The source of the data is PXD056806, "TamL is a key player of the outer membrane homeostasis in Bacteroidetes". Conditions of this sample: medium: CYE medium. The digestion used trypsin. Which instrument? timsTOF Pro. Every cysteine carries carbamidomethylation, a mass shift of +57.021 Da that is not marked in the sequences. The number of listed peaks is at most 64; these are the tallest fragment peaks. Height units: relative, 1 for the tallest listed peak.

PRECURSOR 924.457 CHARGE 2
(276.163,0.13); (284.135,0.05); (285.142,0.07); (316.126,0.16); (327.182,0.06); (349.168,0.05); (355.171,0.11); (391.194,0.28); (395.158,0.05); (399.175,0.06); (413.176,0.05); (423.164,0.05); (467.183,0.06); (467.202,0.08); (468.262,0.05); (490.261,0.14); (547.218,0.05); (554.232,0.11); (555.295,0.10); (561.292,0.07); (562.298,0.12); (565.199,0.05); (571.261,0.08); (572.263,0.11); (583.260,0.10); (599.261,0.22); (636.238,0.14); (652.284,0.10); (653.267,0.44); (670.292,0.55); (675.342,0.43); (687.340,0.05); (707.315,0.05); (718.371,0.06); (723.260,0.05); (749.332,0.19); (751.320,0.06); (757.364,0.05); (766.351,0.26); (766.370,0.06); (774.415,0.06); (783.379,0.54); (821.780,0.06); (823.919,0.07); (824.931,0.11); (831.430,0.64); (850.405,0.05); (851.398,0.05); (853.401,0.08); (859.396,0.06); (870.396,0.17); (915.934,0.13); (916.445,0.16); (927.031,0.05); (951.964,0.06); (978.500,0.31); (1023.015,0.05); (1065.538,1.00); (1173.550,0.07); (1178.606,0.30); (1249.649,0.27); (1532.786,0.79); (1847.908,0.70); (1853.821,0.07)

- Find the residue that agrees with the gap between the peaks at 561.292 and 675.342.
  Peak-to-peak difference 114.050; matches asparagine (N), residue mass 114.043.

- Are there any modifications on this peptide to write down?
  No, nothing to report.

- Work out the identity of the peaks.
  1065.538: y10+
1532.786: y14+
1847.908: prec+
831.430: y8+
670.292: b6+
783.379: b7+
653.267: b6-NH3+
675.342: y6+
978.500: y9+
1178.606: y11+
391.194: y3+
1249.649: y12+
766.351: b7-NH3+
599.261: b5+
870.396: b8+
316.126: b3+
490.261: y4+
276.163: y2+
915.934: prec-NH3++
555.295: internal-PWAIS
652.284: b6-H2O+
571.261: a5+
823.919: y15++
1173.550: b11+
561.292: y5+
718.371: y13++
774.415: y7+
468.262: internal-PWAI
413.176: b4+

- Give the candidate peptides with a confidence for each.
  SNNPWAISFGVNAVDTR
Match confidence: very strong, 99%
Runners-up: none in contention